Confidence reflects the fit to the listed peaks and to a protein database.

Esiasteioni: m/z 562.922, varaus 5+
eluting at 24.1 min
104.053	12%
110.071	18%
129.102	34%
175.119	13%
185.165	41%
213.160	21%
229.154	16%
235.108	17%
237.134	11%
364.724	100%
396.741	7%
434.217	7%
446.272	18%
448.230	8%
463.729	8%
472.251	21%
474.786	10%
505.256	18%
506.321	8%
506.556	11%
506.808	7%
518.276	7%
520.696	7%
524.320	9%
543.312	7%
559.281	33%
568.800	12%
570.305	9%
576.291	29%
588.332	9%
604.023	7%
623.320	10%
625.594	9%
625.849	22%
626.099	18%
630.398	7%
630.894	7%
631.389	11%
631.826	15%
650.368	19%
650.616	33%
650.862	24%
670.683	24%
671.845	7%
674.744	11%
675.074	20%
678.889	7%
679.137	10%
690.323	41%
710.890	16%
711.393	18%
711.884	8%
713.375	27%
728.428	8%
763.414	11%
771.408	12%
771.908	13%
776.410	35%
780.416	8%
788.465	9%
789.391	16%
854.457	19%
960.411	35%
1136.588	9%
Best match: VIVHGKKDLIGVMGVKPIHVMSPAER (confidence 0.90)
Modified residues: none | Theoretical neutral mass: 2809.5823 Da | Share of listed intensity explained: 35% | Backbone bonds with an ion: 11 of 25 | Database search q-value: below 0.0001 | Source protein: Peptidase M42 family protein (Amuc_0867, B2UQG5) | Protein positions: 98-123
Assignments:
- y6+, 690.32
- a2+, 185.17
- y14++, 776.41
- y5+, 559.28
- y4+, 472.25
- b2+, 213.16
- b19+++ M+1, 675.07
- y16++, 854.46
- y13++ M+1, 711.39
- immonium H, 110.07
- y13++, 710.89
- y7+, 789.39
- y1+, 175.12
- y10++, 568.80
- immonium M, 104.05
- b19+++, 674.74
- y10+, 1136.59
- y8++, 463.73
- b12++, 630.40

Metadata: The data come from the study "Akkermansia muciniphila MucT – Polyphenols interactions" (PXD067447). The analysed material came from Akkermansia muciniphila ATCC BAA-835. Experimental condition: strain: MucT (ATCC BAA-835); material: cells; medium: basal medium; treatment: vehicle control; time: 12 h. Peptides were generated by digestion with trypsin. Instrument: Orbitrap Exploris 480, HCD.